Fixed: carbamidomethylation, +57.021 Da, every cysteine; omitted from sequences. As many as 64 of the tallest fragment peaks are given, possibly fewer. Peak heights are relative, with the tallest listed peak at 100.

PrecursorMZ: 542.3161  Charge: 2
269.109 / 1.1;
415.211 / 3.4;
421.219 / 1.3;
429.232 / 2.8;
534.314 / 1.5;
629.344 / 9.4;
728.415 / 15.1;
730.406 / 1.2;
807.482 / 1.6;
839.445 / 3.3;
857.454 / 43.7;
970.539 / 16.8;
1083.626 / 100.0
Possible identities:
* LLEVK(+86.04)HMK: 0.90
Precursor mass error: +1.7 ppm; Explained intensity: 97%; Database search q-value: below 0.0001; Source protein: Lysosomal Pro-X carboxypeptidase (Prcp, Q7TMR0); Species: Mus musculus; Precursor neutral mass: 1082.618 Da; Order taken from the database: H6-K8
Matched peaks: 415.211 is y3; 629.344 is y4; 728.415 is y5; 857.454 is y6; 429.232 is y6^2; 970.539 is y7; 839.445 is y6-H2O; 1083.626 is p; 269.109 is int HM

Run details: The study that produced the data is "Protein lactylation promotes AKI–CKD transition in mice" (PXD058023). In terms of species, the sample is from Mus musculus. The digest was prepared with trypsin. Source instrument: timsTOF Pro. The software merged each recognised isotope cluster into one peak at charge 1.